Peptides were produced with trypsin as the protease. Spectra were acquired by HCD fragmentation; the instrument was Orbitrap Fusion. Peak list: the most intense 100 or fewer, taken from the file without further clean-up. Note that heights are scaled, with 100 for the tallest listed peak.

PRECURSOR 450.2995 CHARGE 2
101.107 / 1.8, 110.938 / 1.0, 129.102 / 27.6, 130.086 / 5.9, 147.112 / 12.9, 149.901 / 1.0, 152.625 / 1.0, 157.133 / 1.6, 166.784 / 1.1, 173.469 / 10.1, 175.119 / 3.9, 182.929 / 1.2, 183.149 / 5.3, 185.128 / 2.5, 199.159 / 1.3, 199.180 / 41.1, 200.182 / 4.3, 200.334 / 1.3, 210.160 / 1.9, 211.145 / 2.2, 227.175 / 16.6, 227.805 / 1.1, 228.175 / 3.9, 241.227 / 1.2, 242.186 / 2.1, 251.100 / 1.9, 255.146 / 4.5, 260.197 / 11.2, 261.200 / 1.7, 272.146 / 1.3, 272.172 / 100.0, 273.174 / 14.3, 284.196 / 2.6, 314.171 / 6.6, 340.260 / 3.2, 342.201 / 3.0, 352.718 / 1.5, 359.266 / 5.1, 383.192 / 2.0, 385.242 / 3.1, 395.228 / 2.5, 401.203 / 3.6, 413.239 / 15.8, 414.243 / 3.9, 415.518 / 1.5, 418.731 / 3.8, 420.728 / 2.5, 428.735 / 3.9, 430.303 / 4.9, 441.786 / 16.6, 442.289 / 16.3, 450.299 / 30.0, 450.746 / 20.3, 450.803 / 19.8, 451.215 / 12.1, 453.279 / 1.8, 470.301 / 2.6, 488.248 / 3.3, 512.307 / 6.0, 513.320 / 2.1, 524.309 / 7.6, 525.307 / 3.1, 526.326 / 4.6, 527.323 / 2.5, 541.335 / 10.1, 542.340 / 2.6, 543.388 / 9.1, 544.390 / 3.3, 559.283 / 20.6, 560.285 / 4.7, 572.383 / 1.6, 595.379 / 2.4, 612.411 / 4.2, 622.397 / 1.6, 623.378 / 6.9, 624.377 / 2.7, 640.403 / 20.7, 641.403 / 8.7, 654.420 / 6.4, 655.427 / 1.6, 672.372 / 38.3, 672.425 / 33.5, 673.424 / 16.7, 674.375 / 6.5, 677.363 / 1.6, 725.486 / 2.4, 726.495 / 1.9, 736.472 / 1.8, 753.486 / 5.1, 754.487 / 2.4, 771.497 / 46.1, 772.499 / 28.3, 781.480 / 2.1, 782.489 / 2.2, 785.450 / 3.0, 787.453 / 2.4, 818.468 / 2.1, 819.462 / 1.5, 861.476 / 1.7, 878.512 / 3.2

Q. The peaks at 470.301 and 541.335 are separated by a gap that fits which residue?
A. A residue mass of 71.037, that of alanine (A), matches the observed gap of 71.034.

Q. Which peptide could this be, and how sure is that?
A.
* KVELAVLK (firm)

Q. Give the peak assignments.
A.
a1: 101.107
y1-H2O: 129.102
y1-NH3: 130.086
y1: 147.112
b2-H2O: 210.160
b2-NH3: 211.145
y2-H2O: 242.186
y2: 260.197
y2 M+1: 261.200
internal-LAV: 284.196
internal-ELA: 314.171
internal-VEL: 342.201
y3: 359.266
internal-VELA: 413.239
internal-VELA M+1: 414.243
y4: 430.303
precursor-NH3++: 441.786
precursor-NH3++ M+1: 442.289
precursor++: 450.299
precursor++ M+1: 450.803
b4: 470.301
b5-NH3: 524.309
b5: 541.335
b5 M+1: 542.340
y5: 543.388
y5 M+1: 544.390
a6: 612.411
b6-H2O: 622.397
b6-NH3: 623.378
b6-NH3 M+1: 624.377
b6: 640.403
b6 M+1: 641.403
y6-H2O: 654.420
y6-H2O M+1: 655.427
y6: 672.425
y6 M+1: 673.424
b7: 753.486
b7 M+1: 754.487
y7: 771.497
y7 M+1: 772.499
Probable second peptide in the scan: LIIATDPR, charge 2, m/z 449.77; its peaks: y1 175.119, b2 227.175, y2 272.172, b3 340.260, y4 488.248, y5 559.283, y6 672.372, y7 785.450